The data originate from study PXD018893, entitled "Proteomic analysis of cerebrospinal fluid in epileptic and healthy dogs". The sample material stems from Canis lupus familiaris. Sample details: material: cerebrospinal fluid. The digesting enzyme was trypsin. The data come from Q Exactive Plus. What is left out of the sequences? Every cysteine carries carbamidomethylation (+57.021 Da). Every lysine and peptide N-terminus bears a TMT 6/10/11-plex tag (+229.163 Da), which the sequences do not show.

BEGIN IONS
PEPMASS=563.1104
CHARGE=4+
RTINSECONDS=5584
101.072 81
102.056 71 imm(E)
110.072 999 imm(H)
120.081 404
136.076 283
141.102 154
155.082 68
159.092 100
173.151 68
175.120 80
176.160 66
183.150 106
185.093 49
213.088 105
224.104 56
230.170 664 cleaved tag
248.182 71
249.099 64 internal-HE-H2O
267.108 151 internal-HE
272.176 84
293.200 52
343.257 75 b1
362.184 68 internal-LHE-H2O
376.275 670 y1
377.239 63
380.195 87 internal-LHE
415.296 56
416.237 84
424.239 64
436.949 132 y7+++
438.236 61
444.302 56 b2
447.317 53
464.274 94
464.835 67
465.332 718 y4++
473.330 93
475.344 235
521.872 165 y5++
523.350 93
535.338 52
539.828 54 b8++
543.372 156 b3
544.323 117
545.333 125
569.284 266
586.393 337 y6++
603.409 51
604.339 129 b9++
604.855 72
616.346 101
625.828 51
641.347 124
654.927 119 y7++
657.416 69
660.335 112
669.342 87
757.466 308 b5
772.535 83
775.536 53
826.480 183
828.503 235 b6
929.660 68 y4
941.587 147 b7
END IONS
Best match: ITVVDALHEIPVKK
Confidence: firm
Alternatives: none in contention
Calculated monoisotopic mass: 2248.4127 Da
Backbone bonds with an ion: 10 of 13
From protein: Insulin-like growth factor-binding protein 7 (IGFBP7, A0A8I3P1V2)
Position in protein: 263-276
Taxon: Canis lupus